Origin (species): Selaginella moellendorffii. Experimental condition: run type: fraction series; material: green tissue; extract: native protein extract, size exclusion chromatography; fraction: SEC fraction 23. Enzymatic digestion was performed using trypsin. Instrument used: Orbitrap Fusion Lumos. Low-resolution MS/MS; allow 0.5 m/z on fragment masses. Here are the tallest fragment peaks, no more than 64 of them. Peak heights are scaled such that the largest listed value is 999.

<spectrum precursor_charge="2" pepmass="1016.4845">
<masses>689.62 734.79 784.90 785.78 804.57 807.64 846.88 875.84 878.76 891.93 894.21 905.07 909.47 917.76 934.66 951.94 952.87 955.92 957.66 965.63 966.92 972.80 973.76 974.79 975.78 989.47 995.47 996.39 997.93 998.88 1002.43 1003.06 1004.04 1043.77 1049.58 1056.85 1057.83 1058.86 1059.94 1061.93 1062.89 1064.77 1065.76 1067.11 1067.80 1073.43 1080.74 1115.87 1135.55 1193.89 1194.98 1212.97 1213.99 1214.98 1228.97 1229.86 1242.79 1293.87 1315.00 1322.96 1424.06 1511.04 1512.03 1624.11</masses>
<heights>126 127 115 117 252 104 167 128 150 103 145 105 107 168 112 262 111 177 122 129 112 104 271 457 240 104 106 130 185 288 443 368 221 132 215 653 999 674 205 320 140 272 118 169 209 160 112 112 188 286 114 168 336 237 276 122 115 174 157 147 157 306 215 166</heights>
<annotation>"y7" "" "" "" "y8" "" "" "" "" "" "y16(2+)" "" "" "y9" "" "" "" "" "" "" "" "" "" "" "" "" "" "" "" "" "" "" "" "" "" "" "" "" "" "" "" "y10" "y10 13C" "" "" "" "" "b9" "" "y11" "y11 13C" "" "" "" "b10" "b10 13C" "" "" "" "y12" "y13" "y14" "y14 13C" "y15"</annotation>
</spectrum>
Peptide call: NMYLSTEEFLDSVAGDLK [high]
Calculated monoisotopic mass: 2030.9507 Da
Mass error: +1.9 ppm
Share of listed intensity explained: 22%
Cleavages seen: 10 of 17
Protein: Isocitrate dehydrogenase [NADP] (SELMODRAFT_84397, D8R492)
Observed mass: 2030.954 Da
Order not fixed by the main ion series: N1-M2, S12-K18